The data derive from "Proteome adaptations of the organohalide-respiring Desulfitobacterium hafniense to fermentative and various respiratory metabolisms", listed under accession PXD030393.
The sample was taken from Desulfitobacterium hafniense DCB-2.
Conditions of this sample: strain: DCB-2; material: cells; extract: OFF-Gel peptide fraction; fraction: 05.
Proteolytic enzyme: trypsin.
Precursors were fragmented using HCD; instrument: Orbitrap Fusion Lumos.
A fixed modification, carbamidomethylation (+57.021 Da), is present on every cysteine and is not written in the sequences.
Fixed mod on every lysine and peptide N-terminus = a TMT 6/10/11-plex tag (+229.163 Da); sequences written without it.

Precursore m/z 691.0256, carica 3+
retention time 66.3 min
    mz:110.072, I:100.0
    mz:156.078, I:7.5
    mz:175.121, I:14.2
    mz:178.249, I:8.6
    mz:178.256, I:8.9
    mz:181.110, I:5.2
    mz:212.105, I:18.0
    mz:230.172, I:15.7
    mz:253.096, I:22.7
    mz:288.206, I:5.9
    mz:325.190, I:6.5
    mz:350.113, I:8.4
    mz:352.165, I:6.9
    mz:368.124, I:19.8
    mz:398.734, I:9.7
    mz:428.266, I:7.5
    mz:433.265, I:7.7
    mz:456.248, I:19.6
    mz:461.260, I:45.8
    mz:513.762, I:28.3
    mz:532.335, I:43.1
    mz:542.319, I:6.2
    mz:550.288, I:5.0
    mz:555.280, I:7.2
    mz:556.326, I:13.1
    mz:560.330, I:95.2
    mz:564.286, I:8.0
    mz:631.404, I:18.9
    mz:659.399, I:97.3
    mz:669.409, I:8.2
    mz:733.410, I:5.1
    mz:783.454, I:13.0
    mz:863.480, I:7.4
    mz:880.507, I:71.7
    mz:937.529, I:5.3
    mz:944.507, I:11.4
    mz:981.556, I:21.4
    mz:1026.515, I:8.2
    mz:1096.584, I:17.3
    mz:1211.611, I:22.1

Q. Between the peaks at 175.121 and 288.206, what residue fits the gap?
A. The difference is 113.085, which corresponds to leucine or isoleucine (L/I), residue mass 113.084.

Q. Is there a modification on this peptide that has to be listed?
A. Yes, it carries oxidation on M15.

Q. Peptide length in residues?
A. 17 residues in total.

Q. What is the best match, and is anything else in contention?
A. GSSVVHDDTPNIQGM(ox)IR
Conf.: almost certain

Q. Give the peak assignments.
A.
110.07	Imm-H
659.40	b5
560.33	b4
880.51	y8-CH4SO
461.26	b3
532.34	a4
513.76	b8^2
253.10	internal HD
1211.61	y11-CH4SO
981.56	y9-CH4SO
368.12	internal HDD
456.25	b7^2
631.40	a5
212.11	internal PN
1096.58	y10-CH4SO
230.17	tag ion
175.12	y1
556.33	y5-CH4SO
783.45	y7-CH4SO
944.51	y8
398.73	b6^2
1026.52	b8
669.41	y6-CH4SO
564.29	b9^2
433.27	a3
428.27	y4-CH4SO
555.28	b9-H2O^2
352.17	internal VHD
325.19	internal PNI
542.32	b4-H2O
288.21	y2
733.41	y6

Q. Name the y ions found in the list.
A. y1, y2, y6 and y8.

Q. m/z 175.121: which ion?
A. The ion y1 accounts for m/z 175.121: the last residue (R), charge 1+.

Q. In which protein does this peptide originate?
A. Large ribosomal subunit protein uL30 (rpmD, B8G1Y4), residues 31 to 47.